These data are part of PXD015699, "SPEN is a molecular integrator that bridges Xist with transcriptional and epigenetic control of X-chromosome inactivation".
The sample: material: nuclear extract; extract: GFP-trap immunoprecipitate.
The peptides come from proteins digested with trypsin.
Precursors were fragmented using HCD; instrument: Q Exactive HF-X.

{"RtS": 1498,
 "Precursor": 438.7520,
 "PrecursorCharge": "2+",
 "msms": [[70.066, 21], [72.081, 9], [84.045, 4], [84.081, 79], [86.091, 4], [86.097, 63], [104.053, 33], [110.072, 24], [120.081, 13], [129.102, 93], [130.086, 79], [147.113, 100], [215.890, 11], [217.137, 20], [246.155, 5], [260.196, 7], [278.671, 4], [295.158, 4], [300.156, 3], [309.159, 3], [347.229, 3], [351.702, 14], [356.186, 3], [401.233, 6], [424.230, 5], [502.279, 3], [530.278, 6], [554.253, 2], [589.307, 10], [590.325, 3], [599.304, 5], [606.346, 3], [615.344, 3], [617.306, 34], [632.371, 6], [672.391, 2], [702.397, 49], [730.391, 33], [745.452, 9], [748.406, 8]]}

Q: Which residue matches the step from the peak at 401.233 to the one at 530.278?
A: The observed gap, 129.045, agrees with the residue mass of glutamate (E), 129.043.

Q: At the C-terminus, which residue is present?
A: That is lysine (K).

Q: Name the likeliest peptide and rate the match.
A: MLRESLK (secure, 99%)

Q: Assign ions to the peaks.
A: 84.045 imm E-H2O | 84.081 imm K-NH3 | 86.097 imm L/I | 104.053 imm M | 129.102 y(1)-H2O | 130.086 y(1)-NH3 | 147.113 y(1) | 217.137 a(2) | 260.196 y(2) | 300.156 b(5)-H2O²⁺ | 309.159 b(5)²⁺ | 347.229 y(3) | 401.233 b(3) | 502.279 a(4) | 530.278 b(4) | 599.304 b(5)-H2O | 615.344 y(5)-NH3 | 617.306 b(5) | 632.371 y(5) | 702.397 a(6) | 730.391 b(6) | 745.452 y(6)

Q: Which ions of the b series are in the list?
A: b3, b4, b5 and b6.

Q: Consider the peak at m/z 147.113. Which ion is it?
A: m/z 147.113: y(1), the last residue (K), charge 1+.

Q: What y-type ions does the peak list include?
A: y1, y2, y3, y5 and y6.